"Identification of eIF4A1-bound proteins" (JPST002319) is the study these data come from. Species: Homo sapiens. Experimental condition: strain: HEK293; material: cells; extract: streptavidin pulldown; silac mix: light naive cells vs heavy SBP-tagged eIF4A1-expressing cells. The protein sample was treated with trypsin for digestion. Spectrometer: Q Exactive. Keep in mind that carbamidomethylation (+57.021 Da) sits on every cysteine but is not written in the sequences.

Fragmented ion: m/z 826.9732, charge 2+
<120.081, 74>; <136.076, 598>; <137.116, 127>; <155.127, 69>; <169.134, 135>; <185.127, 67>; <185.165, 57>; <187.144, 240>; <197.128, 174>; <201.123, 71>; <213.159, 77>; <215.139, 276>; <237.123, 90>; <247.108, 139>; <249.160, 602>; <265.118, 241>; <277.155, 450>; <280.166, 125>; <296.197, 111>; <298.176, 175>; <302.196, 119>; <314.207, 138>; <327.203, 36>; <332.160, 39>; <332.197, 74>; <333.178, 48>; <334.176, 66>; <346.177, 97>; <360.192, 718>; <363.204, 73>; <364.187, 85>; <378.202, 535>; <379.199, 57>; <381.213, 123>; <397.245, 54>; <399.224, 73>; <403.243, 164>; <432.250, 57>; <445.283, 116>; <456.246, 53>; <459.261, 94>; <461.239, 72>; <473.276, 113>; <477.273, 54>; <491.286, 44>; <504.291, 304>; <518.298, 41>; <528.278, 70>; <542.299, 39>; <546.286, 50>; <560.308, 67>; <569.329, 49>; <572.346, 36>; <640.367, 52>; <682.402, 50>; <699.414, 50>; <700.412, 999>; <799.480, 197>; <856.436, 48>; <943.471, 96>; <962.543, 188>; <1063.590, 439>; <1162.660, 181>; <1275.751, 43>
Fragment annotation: 155.127 = y1 +K[Label:13C(6)15N(2)], 302.196 = y2 +F, 403.243 = y3 +T, 504.291 = y4 +T, 700.412 = y6 +PV, 799.480 = y7 +V, 962.543 = y8 +Y, 1063.590 = y9 +T, 1162.660 = y10 +V, 1275.751 = y11 +L, 277.155 = b2 +LY, 378.202 = b3 +T, 491.286 = b4 +L, 137.116 = y1-H2O, 682.402 = y6-H2O, 360.192 = b3-H2O, 473.276 = b4-H2O, 572.346 = b5-H2O, 249.160 = a2, 169.134 = internal-VP-CO, 185.165 = internal-LV-CO, 187.144 = internal-TL-CO, 197.128 = internal-VP, 201.123 = internal-VT, 213.159 = internal-LV, 215.139 = internal-TL, 237.123 = internal-YT-CO, 247.108 = internal-YT-H2O, 265.118 = internal-YT, 280.166 = internal-PVT-H2O, 296.197 = internal-VPV, 298.176 = internal-PVT, 314.207 = internal-TLV, 346.177 = internal-VTY-H2O, 364.187 = internal-VTY, 397.245 = internal-VPVT, 399.224 = internal-PVTT, 459.261 = internal-YVPV, 461.239 = internal-TYVP, 477.273 = internal-YTLV, 120.081 = imm(F), 136.076 = imm(Y)
Best match: LYTLVTYVPVTTFK[Label:13C(6)15N(2)]
Estimated probability: 99%
Modifications: a heavy SILAC label on K14
Formula: C75[13C]6H125N13[15N]2O21
Monoisotopic mass: 1651.9316 Da
Precursor error: +0.1 ppm
Explained intensity: 86%
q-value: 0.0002
Species: Homo sapiens
Order not shown by the fragments: L1-Y2, P9-V10